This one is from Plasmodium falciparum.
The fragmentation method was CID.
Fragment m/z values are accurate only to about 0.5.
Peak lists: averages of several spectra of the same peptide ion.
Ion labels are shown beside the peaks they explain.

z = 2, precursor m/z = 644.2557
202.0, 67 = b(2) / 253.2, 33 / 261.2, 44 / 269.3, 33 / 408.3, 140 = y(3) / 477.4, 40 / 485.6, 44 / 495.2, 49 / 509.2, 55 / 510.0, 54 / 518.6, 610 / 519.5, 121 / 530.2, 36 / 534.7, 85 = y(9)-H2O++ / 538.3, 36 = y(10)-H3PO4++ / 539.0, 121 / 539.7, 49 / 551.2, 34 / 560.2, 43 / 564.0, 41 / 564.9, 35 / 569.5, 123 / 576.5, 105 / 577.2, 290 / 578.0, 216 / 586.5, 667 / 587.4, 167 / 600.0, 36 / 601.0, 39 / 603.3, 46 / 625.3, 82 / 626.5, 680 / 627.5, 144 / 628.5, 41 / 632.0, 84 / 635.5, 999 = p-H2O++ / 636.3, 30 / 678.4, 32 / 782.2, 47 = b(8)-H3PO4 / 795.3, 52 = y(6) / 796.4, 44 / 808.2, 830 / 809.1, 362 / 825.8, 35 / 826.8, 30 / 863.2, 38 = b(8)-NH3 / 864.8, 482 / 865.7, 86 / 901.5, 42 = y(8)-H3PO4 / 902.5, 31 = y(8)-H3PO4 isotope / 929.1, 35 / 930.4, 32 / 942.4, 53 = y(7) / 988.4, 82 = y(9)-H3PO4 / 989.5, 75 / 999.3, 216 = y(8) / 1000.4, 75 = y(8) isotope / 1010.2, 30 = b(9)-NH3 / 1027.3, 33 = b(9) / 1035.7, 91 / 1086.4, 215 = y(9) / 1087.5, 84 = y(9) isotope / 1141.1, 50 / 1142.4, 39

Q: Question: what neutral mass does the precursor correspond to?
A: A neutral mass of 1286.497 Da follows from (m/z − 1.00728) × 2.

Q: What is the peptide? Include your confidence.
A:
- NSSGFS(ph)GYFNK [firm]

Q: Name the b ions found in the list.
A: b2 and b9.

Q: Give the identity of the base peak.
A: m/z 635.5: p-H2O++, the whole peptide after loss of water.